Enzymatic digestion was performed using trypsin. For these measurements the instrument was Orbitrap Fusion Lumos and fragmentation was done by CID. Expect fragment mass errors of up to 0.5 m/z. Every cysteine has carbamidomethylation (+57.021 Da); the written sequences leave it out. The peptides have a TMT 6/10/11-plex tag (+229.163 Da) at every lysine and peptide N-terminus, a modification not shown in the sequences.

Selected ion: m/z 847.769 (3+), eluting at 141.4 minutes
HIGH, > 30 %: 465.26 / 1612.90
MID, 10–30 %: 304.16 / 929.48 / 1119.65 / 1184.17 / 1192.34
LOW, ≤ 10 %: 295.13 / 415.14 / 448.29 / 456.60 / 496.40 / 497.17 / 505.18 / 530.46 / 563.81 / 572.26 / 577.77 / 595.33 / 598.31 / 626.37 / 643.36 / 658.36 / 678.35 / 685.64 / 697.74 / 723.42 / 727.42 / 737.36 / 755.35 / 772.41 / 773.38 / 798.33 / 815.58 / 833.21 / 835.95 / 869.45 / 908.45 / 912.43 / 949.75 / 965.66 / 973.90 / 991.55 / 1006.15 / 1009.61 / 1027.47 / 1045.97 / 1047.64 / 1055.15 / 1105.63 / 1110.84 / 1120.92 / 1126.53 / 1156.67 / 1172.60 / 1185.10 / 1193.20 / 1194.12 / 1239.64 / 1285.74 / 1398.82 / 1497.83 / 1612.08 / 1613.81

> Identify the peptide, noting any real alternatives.
AFFQQGTYLLVDPNEREER (secure, 99%)

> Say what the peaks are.
295.13 y4^2, 304.16 y2, 448.29 b2, 465.26 y7^2, 595.33 b3, 723.42 b4, 908.45 b6, 929.48 y7, 991.55 b7-18, 1009.61 b7, 1027.47 y8-17, 1047.64 y17^2, 1055.15 b16^2, 1119.65 b17^2, 1126.53 y9-17, 1172.60 b8, 1184.17 b18^2, 1285.74 b9, 1398.82 b10, 1497.83 b11, 1612.90 b12, 1613.81 b12 isotope

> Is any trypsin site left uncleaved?
1, namely after R16.

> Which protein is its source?
Exosome complex component RRP45 (EXOSC9, Q06265), residues 197 to 215.

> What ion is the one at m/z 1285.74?
m/z 1285.74 is labelled b9, which refers to the first 9 residues (AFFQQGTYL), charge 1+.

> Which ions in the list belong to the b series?
b2, b3, b4, b6, b7, b8, b9, b10, b11, b12, b16, b17 and b18.